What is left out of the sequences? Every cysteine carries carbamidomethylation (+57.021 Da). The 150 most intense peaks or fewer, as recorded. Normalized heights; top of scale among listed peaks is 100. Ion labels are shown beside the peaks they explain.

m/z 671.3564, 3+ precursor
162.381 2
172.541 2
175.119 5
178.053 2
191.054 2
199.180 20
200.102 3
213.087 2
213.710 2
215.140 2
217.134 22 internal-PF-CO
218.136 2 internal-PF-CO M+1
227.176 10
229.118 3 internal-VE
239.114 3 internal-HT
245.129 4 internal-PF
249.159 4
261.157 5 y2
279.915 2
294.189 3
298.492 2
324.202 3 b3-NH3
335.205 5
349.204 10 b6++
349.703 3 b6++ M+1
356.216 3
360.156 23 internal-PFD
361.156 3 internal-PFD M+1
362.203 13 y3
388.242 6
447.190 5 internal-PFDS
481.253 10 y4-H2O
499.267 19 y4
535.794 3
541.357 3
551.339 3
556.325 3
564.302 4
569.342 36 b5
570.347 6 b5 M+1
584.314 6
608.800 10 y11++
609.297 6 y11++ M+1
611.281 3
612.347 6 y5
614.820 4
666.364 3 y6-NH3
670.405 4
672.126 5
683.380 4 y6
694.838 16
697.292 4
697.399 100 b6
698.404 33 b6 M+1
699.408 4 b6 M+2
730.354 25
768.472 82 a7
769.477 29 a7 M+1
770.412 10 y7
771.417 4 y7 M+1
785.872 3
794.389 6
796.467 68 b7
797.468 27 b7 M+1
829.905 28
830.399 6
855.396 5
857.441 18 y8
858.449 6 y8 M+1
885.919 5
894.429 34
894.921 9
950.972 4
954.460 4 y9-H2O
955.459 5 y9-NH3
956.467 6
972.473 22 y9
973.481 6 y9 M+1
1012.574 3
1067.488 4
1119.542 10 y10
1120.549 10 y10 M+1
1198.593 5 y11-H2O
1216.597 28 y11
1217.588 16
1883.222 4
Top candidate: IARVEQVPFDSSALHTNK - 99%
PTMs: none; Formula: C88H142N26O28; Precursor error: -0.7 ppm; Organism: Salmo salar; Order not shown by the fragments: I1-E5, N17-K18

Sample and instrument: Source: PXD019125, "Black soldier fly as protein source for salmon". The material is from Salmo salar. Skin mucus soluble protein (20 µg in PBS, pH 8 with ammonium bicarbonate) digested with trypsin overnight; nanoLC (Ultimate 3000) coupled to Q Exactive LC-MS/MS; MaxQuant label-free (MaxLFQ) quantification against salmon proteome. Recorded for this sample: material: skin mucus; time: 7 weeks of feeding. The proteins were cleaved with trypsin. Instrument: Q Exactive (fragmentation by HCD).